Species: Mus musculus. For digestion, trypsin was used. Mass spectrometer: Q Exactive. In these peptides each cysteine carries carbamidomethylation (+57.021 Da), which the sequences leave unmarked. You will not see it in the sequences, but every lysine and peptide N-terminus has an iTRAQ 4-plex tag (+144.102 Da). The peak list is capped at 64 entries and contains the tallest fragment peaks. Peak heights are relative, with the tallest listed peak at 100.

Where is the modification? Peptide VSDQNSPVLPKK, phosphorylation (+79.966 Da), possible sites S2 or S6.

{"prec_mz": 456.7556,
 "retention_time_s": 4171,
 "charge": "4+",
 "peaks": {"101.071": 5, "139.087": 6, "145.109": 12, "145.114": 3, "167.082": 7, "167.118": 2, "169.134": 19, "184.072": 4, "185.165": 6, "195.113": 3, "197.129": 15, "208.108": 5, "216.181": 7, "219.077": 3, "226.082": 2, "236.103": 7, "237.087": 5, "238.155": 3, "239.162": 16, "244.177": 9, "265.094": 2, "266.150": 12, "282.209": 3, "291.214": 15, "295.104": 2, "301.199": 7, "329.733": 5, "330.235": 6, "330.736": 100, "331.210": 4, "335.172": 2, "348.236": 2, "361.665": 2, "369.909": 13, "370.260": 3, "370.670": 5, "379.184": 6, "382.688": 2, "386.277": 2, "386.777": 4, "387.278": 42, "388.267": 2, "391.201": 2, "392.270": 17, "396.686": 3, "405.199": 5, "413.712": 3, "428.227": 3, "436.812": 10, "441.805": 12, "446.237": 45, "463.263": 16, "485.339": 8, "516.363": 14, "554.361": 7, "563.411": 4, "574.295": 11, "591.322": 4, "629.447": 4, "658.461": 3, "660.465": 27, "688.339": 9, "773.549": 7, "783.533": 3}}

Checked against b3+ at 446.237, b4+ at 574.295 and b5+ at 688.339: S6 fits, no fit for S2. The modification is located at S6, i.e. VSDQNS(+79.97)PVLPKK.

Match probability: 0.99
Fragment matches: y3++ = 330.736 | b3+ = 446.237 | y4++ = 387.278 | y3+ = 660.465 | internal-PV-CO = 169.134 | y1+ = 291.214 | internal-PV = 197.129 | cleaved tag = 145.109 | b4+ = 574.295 | y5++ = 436.812 | b1+ = 244.177 | b5+ = 688.339 | y6++ = 485.339 | a1+ = 216.181 | y4+ = 773.549 | Q immonium = 101.071 | y2+ = 563.411 | b2+ = 331.210 | y2++ = 282.209 | b3-H2O+ = 428.227 | internal-PK = 370.260